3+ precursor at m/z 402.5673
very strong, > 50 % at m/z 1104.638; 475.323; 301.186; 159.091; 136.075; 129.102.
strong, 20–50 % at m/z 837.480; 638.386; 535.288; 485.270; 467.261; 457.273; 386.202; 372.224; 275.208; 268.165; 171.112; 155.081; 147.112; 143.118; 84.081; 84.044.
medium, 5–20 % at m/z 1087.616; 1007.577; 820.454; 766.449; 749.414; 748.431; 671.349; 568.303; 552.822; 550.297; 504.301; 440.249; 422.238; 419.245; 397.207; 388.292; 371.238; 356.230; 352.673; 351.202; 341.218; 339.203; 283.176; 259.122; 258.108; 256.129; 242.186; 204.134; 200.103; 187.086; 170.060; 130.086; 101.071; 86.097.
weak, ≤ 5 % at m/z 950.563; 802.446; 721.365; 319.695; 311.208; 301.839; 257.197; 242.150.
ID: TPGLAQYSIKK
Conf.: 99%
Other contenders: none close
Monoisotopic mass: 1204.6816 Da
Error: -1.2 ppm
Share of listed intensity explained: 69%
Cleavages seen: 10 of 10
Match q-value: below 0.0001
Organism: Sordaria macrospora
Assigned peaks: 147.11 = y1+, 275.21 = y2+, 388.29 = y3+, 475.32 = y4+, 638.39 = y5+, 319.70 = y5++, 766.45 = y6+, 837.48 = y7+, 419.25 = y7++, 950.56 = y8+, 1007.58 = y9+, 504.30 = y9++, 1104.64 = y10+, 552.82 = y10++, 256.13 = b3+, 440.25 = b5+, 568.30 = b6+, 129.10 = y1-H2O+, 130.09 = y1-NH3+, 257.20 = y2-H2O+, 748.43 = y6-H2O+, 749.41 = y6-NH3+, 820.45 = y7-NH3+, 1087.62 = y10-NH3+, 351.20 = b4-H2O+, 422.24 = b5-H2O+, 550.30 = b6-H2O+, 171.11 = a2+, 155.08 = int(PG), 200.10 = int(AQ), 242.15 = int(GLA), 242.19 = int(IK), 268.17 = int(PGL), 339.20 = int(PGLA), 467.26 = int(PGLAQ), 84.04 = immonium Q-NH3, 84.08 = immonium K-NH3, 86.10 = immonium L/I, 101.07 = immonium Q, 136.08 = immonium Y
Probable co-eluting peptide: KGEAVWYAPGK [z=3] - 204.13 = y2+, 301.19 = y3+, 372.22 = y4+, 386.20 = b4+, 485.27 = b5+, 535.29 = y5+, 671.35 = b6+, 721.37 = y6+

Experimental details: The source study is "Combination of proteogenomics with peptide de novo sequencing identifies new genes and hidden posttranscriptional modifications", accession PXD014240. Organism: Sordaria macrospora. Recorded for this sample: strain: R19027 (wild type); genotype: wild type; genome: PRJNA391581; material: mycelium; time: 7 days; medium: BMM liquid medium; method: trypsin digestion, pH 8. Enzyme: trypsin.